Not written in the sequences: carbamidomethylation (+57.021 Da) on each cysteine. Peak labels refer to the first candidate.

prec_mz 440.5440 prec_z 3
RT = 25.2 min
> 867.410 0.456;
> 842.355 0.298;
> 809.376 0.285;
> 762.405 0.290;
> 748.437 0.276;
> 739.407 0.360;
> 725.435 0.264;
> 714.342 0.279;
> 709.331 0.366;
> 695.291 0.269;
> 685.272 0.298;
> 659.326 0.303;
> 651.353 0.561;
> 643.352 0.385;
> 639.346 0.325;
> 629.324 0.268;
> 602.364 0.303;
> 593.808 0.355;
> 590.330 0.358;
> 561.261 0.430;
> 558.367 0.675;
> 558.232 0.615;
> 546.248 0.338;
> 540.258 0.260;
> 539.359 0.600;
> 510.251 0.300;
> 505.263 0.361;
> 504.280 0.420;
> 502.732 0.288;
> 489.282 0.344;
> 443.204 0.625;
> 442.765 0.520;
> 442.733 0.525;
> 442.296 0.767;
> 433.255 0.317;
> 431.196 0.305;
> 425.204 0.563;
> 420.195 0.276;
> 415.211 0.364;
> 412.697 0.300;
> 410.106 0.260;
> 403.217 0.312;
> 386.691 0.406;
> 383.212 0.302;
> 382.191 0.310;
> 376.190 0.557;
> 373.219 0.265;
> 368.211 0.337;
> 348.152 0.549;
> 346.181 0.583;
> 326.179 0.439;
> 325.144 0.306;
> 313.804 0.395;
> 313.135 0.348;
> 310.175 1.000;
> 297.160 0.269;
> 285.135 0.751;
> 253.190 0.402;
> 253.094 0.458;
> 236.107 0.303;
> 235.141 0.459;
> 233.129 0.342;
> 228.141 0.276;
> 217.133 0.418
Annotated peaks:
310.175,y2 +YK
425.204,y3 +D
709.331,y5 +FH
867.410,y7 +GT
502.732,y8++ +H
510.251,b5
Interpretation: APFHGTFHDYK
Match probability: 0.80
Neutral mass: 1318.610 Da

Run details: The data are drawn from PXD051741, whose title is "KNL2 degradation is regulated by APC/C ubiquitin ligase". The sample derives from Arabidopsis thaliana. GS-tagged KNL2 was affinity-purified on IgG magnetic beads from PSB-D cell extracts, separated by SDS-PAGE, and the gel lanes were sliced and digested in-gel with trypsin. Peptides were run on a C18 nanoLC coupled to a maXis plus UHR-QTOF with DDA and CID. Experimental condition: extract: IgG bead affinity purification, in-gel tryptic digest. Proteolysis was carried out with trypsin. The instrument was maXis.